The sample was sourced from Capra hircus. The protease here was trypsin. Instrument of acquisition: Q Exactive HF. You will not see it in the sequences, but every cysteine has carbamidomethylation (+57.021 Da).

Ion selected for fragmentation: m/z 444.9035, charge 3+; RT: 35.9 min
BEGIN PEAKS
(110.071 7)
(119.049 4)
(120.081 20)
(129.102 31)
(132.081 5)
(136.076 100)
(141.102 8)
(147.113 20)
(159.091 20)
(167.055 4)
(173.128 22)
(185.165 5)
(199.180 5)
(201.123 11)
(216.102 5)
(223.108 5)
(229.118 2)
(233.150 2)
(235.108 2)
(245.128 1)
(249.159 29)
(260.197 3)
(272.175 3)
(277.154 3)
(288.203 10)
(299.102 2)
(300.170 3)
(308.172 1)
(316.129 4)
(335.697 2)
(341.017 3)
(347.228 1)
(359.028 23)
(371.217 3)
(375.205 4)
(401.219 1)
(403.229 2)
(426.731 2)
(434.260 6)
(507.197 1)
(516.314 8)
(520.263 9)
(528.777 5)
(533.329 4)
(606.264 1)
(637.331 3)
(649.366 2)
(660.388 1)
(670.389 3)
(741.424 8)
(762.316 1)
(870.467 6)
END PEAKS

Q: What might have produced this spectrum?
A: YLWEAHVSSLK
Estimated confidence: secure

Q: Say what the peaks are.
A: 147.113 [y1], 260.197 [y2], 347.228 [y3], 434.260 [y4], 533.329 [y5], 670.389 [y6], 335.697 [y6²⁺], 741.424 [y7], 371.217 [y7²⁺], 870.467 [y8], 528.777 [y9²⁺], 277.154 [b2], 129.102 [y1-H2O], 426.731 [y8-H2O²⁺], 520.263 [y9-NH3²⁺], 249.159 [a2], 173.128 [internal SL-CO], 201.123 [internal SL], 272.175 [internal LW-CO], 300.170 [internal LW], 308.172 [internal AHV], 316.129 [internal WE], 110.071 [Imm-H], 136.076 [Imm-Y], 159.091 [Imm-W]